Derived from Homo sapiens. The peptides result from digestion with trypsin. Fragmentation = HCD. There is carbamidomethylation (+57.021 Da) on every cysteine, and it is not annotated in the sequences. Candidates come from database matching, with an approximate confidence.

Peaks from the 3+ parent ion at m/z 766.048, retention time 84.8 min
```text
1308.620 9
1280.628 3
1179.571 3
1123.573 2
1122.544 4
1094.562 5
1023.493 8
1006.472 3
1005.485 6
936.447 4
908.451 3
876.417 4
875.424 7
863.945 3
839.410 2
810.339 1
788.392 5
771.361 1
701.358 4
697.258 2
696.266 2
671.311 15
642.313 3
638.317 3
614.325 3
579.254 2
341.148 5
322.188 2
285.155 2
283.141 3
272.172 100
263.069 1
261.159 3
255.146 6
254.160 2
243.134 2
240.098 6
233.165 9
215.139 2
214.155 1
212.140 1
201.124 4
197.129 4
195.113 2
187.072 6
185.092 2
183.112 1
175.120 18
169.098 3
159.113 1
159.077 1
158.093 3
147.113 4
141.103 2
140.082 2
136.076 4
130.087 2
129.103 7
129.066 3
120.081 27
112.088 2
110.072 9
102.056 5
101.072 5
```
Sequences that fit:
1. (pyro)-QQTSSRPPASVGELSSSGLGDPR (prob. 99%)
PTMs: cyclisation to pyroglutamate on the N-terminus; Share of listed intensity explained: 69%; Bonds covered: 14 of 22; Protein: Zinc finger CCCH domain-containing protein 4 (ZC3H4, Q9UPT8); Position in protein: 826-848; Measured neutral mass: 2295.122 Da; Order not shown by the fragments: Q1-Q2, S4-R6, P7-A9, G18-D21
Marked peaks:
272.172 → y_2
175.120 → y_1
671.311 → b_6
1308.620 → b_13
1023.493 → b_10
875.424 → y_9
255.146 → y_2-NH3
240.098 → b_2
1005.485 → b_10-H2O
187.072 → int(GE)
788.392 → y_8
102.056 → immonium E
1094.562 → a_11
101.072 → immonium Q
341.148 → b_3
201.124 → int(LS)
1122.544 → b_11
701.358 → y_7
936.447 → b_9
614.325 → y_6
158.093 → y_1-NH3
1280.628 → a_13
1006.472 → b_10-NH3
169.098 → int(PA)
1179.571 → b_12
195.113 → int(PP)
243.134 → int(EL)
141.103 → int(PA-CO)
215.139 → int(EL-CO)
112.088 → immonium R-NH3
254.160 → y_2-H2O
771.361 → y_8-NH3
183.112 → int(LS-H2O)
159.077 → int(AS)